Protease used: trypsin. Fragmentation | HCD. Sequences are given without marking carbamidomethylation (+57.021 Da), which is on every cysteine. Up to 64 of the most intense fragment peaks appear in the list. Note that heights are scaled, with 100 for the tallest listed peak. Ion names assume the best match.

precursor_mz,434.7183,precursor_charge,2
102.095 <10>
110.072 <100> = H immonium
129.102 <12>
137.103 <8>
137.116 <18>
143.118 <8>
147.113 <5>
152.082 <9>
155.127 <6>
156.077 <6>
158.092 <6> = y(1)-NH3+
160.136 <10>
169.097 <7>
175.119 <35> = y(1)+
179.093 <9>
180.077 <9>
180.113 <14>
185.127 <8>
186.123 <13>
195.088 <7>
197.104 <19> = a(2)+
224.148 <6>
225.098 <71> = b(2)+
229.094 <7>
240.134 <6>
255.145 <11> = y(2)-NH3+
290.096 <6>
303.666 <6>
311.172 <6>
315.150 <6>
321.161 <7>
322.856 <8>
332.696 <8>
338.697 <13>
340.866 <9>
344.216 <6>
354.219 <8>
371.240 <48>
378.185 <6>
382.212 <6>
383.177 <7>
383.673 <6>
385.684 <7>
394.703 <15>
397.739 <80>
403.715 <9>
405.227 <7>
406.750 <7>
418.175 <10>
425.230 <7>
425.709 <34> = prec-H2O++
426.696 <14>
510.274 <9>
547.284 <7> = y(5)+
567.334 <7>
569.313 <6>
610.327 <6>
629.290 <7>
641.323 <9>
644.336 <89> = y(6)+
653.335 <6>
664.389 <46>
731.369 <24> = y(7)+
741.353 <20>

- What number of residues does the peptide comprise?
  It contains 8 residues.

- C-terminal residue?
  Arginine, symbol R.

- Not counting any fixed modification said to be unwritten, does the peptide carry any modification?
  Nope.

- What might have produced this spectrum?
  HSPSTSPR, 98%

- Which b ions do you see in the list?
  b2.